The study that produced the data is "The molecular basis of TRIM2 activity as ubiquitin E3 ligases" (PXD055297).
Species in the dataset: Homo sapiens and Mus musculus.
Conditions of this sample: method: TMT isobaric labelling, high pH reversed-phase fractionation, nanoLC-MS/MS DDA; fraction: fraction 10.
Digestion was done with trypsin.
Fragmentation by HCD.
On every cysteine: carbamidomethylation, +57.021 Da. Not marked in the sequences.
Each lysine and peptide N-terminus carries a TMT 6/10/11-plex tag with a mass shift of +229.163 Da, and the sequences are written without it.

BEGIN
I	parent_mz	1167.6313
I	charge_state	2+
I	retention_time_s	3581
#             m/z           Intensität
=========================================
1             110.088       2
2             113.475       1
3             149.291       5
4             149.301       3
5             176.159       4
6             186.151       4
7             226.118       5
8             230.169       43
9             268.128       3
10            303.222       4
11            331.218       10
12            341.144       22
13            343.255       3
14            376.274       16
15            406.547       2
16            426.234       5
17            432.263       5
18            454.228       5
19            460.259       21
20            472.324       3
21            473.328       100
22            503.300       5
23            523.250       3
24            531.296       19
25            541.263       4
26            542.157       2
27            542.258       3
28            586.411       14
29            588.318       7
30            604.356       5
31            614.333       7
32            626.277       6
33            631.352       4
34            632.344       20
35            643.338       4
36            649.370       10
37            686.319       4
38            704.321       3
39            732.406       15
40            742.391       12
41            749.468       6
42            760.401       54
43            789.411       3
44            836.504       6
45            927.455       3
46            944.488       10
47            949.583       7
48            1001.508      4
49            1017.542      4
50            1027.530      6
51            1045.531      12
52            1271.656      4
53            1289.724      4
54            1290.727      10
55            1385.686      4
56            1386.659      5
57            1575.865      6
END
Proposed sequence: TEATQPSTPQDISYLPK (confidence 99%)
Chemical formula: C98[13C]8H170N22[15N]2O34; Calculated monoisotopic mass: 2333.2520 Da; Mass error: -1.7 ppm; Matched intensity: 80%; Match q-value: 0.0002; Taxon: Mus musculus; Precursor neutral mass: 2333.248 Da; Stretches of unproven order: P6-S7, P9-D11
Fragment assignments: y1 376.274; y2 473.328; y3 586.411; y4 749.468; y5 836.504; y6 949.583; y9 1289.724; b1 331.218; b2 460.259; b3 531.296; b4 632.344; b5 760.401; b7 944.488; b8 1045.531; b11 1385.686; b4-18 614.333; b5-18 742.391; b7-17 927.455; b8-18 1027.530; a1 303.222; a2 432.263; a3 503.300; a5 732.406; a8 1017.542; int. QP 226.118; int. PQD 341.144; int. PQDI 454.228; int. PQDIS 541.263; int. PSTPQD 626.277; int. PQDISY 704.321; tag ion 230.169